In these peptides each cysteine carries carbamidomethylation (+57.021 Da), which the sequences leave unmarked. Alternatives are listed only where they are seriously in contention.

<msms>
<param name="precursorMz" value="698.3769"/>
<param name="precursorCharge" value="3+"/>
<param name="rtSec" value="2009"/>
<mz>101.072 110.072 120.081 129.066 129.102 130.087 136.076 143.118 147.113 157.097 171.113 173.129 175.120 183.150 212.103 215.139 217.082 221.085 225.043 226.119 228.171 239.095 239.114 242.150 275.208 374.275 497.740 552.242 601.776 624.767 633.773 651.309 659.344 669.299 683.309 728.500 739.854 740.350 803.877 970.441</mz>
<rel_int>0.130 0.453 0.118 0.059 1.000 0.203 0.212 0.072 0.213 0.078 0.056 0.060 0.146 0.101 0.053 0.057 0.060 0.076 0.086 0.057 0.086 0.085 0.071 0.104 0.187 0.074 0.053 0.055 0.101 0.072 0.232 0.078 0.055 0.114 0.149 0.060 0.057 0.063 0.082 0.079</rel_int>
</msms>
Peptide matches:
#1 VGLTHTM[Oxidation]EHEDVIQIVKK, 90%
Matched intensity: 68%; Protein's organism: Homo sapiens
Fragment annotation:
ion	m/z
a2	129.102
H immonium	110.072
b11^2	633.773
y1	147.113
y1-17	130.087
y2	275.208
b12^2	683.309
Q immonium	101.072
internal IQ	242.150
internal VK	228.171
b14^2	803.877
b2	157.097
y3	374.275
internal GL-28	143.118
b11-18^2	624.767
internal TH	239.114
b13^2 isotope	740.350
y6	728.500
b13^2	739.854
internal LT	215.139
internal GL	171.113

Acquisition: Origin (species): Homo sapiens. Sample details: material: primary fibroblasts; treatment: interleukin 1-beta; extract: cytoplasmic fraction; method: Q Exactive, data-dependent, label-free. Protease for the digest: trypsin. For these spectra the fragmentation method was HCD.